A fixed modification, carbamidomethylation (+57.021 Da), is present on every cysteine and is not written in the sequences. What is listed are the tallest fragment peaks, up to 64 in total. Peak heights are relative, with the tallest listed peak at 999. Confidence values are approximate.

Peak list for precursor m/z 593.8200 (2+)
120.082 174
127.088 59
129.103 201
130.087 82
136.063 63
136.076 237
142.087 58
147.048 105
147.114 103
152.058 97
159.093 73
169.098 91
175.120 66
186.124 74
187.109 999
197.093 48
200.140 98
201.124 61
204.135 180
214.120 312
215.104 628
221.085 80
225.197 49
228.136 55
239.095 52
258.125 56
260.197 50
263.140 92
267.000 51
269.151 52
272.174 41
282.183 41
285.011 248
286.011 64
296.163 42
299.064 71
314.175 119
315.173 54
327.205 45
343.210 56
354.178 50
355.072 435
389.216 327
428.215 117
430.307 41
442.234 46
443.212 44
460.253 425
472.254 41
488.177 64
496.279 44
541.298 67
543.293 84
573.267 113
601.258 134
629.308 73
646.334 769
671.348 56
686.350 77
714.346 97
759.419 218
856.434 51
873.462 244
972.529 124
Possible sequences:
* DVVNIWAGQGK	0.90
Modifications: none; Elemental formula: C53H83N15O16; Explained intensity: 62%; Backbone bonds with an ion: 8 of 10; Species: Homo sapiens; Observed mass: 1185.625 Da
Matched peaks: {"a2": 187.109, "y6": 646.334, "b2": 215.104, "y5": 460.253, "y4": 389.216, "internal VN": 214.120, "y8": 873.462, "y7": 759.419, "y1-H2O": 129.103, "y2": 204.135, "y9": 972.529, "b3": 314.175, "b4": 428.215, "y1": 147.114, "internal NI-CO": 200.140, "y1-NH3": 130.087, "y2-H2O": 186.124, "y6-NH3": 629.308, "Imm-W": 159.093, "b5": 541.298, "internal WA": 258.125, "internal NI": 228.136, "y8-NH3": 856.434, "b2-H2O": 197.093, "internal VNI": 327.205, "b3-H2O": 296.163}

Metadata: Sampled organism(s): Homo sapiens. Method used for fragmentation: HCD.